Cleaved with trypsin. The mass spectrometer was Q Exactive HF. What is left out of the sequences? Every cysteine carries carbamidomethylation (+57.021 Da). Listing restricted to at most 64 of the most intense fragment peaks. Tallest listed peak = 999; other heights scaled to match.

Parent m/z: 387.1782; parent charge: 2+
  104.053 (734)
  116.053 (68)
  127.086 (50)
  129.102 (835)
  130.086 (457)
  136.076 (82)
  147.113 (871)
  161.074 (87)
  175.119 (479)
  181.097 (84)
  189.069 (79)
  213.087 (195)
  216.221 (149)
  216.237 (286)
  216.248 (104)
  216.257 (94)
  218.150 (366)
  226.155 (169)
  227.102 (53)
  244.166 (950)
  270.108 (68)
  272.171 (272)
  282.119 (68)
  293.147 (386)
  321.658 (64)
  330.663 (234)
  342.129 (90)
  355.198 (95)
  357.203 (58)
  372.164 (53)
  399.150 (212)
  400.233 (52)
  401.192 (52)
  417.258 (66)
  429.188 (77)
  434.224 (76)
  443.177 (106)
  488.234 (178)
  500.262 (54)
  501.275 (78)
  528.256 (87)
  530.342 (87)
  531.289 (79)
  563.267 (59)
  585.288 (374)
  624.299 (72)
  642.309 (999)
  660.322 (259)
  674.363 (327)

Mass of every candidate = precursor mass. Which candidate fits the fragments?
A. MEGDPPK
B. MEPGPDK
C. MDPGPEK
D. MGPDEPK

D, MGPDEPK. b and y ion matches: 4 for A, 3 for B, 3 for C and 8 for D.

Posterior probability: 0.95
Fragment ions: 104.053 -> imm. M, 129.102 -> y1-H2O, 130.086 -> y1-NH3, 147.113 -> y1, 161.074 -> a2, 189.069 -> b2, 213.087 -> PD internal, 226.155 -> y2-H2O, 227.102 -> EP internal, 244.166 -> y2, 270.108 -> GPD internal, 293.147 -> y5++, 321.658 -> y6++, 342.129 -> PDE internal, 355.198 -> y3-H2O, 399.150 -> GPDE internal, 488.234 -> y4, 585.288 -> y5, 624.299 -> y6-H2O, 642.309 -> y6